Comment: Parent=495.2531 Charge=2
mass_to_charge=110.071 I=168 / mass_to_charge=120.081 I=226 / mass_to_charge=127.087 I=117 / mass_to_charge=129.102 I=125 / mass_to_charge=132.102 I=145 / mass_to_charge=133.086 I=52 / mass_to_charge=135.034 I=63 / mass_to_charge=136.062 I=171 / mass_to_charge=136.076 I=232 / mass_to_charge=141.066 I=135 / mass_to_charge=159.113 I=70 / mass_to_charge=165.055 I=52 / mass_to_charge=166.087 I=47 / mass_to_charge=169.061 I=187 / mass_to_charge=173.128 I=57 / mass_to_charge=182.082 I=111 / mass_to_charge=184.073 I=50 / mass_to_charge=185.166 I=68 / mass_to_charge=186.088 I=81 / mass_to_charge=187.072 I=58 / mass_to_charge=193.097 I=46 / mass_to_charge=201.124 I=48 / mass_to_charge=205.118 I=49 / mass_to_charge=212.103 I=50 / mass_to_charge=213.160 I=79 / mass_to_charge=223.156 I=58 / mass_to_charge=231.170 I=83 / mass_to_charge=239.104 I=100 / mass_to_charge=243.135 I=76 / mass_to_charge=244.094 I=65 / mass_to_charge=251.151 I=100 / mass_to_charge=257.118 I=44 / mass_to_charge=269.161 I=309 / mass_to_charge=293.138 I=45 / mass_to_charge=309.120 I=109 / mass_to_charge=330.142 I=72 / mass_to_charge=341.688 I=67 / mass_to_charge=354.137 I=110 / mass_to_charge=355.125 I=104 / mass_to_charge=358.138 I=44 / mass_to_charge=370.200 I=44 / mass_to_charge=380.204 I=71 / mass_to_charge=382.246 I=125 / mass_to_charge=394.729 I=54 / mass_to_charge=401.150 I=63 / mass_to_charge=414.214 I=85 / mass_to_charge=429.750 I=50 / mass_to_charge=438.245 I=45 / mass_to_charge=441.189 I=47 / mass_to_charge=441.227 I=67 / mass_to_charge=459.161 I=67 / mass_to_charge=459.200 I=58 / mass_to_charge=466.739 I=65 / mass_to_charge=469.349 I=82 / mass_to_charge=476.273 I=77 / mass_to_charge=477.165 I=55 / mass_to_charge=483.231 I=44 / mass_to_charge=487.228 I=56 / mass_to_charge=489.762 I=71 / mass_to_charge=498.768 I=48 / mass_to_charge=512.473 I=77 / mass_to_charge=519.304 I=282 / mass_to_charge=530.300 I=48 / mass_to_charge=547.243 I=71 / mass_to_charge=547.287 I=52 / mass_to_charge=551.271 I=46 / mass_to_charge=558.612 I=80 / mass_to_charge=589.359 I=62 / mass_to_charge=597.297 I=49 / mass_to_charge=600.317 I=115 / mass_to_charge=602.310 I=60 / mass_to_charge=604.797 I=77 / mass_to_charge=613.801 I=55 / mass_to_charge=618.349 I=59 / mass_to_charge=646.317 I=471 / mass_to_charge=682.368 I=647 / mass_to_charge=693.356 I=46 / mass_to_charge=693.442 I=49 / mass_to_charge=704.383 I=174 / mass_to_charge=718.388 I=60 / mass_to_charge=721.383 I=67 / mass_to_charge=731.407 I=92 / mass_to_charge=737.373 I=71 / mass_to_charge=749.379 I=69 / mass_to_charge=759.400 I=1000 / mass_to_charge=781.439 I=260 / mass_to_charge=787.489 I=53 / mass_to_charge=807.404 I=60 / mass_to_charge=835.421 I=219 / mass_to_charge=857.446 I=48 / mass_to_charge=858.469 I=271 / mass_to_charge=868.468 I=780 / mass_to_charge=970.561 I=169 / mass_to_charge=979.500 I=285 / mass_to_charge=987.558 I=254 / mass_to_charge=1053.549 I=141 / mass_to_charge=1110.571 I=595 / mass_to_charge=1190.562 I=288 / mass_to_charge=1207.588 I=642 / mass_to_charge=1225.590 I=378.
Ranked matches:
1. GPMDISEKL (confidence 90%)
Modified residues: none
Theoretical neutral mass: 988.4899 Da
Precursor mass error: +1.7 ppm
From protein: tRNA endonuclease ANKZF1 (ANKZF1, Q9H8Y5)
Taxon: Homo sapiens
Precursor neutral mass: 988.492 Da
Residues the ladder does not order: S6-K8
Assignments:
127.087	a(2)
132.102	y(1)
401.150	b(4)
466.739	y(8)++
476.273	y(4)
589.359	y(5)
704.383	y(6)
835.421	y(7)

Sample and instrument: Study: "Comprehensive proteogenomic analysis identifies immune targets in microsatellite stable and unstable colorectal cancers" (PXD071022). Source species: Homo sapiens. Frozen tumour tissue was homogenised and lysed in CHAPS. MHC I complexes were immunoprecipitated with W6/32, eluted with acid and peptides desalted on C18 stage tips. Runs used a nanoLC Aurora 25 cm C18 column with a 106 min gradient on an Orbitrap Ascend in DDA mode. The sample: material: primary tumor tissue (colon); clinical group: mucinous adenocarcinoma; extract: HLA class I peptides (W6/32 immunoprecipitation). No enzymatic digestion preceded the measurement of these peptides. Instrument for these spectra: Orbitrap Ascend.